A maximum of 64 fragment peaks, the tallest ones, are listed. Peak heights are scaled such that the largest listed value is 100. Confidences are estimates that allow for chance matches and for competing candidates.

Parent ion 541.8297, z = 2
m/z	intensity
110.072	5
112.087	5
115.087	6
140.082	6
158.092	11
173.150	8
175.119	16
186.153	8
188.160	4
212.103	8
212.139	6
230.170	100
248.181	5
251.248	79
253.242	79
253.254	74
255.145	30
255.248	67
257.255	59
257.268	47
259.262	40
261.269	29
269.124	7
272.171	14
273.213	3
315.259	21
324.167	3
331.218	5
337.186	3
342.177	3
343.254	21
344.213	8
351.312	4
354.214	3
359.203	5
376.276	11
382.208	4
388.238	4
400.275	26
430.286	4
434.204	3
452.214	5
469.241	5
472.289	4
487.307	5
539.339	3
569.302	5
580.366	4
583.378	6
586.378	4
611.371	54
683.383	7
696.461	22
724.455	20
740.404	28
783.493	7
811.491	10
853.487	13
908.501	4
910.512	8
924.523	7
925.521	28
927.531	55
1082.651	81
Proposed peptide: [+229.1629]-LGPNLSPR (99%)
Elemental formula: C45[13C]4H84N13[15N]O13
Theoretical neutral mass: 1081.6447 Da
Error: +0.2 ppm
Explained intensity: 41%
Bond coverage: 6 of 7
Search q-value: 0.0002
Protein match: Sucrose-phosphatase (KIW84_062492, A0A9D4W606)
Measured neutral mass: 1081.645 Da
Stretches of unproven order: P3-N4
Peak annotations: imm(R-NH3) = 112.09 | y1-NH3 = 158.09 | y1 = 175.12 | cleaved tag = 230.17 | y2-NH3 = 255.15 | int(GPN) = 269.12 | y2 = 272.17 | a1 = 315.26 | y3-NH3 = 342.18 | b1 = 343.25 | y3 = 359.20 | int(GPNL) = 382.21 | b2 = 400.28 | y4 = 472.29 | y5-NH3 = 569.30 | a4 = 583.38 | b4 = 611.37 | y6 = 683.38 | a5 = 696.46 | b5 = 724.46 | y7 = 740.40 | a6 = 783.49 | b6 = 811.49 | prec = 1082.65

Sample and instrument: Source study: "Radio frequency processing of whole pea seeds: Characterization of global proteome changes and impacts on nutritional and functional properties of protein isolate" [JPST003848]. The sample analysed here came from Lathyrus oleraceus subsp. oleraceus. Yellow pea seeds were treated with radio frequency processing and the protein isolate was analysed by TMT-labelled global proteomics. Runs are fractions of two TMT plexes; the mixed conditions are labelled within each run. Sample details: material: seed protein isolate. Proteins were digested with trypsin. Source instrument: Q Exactive.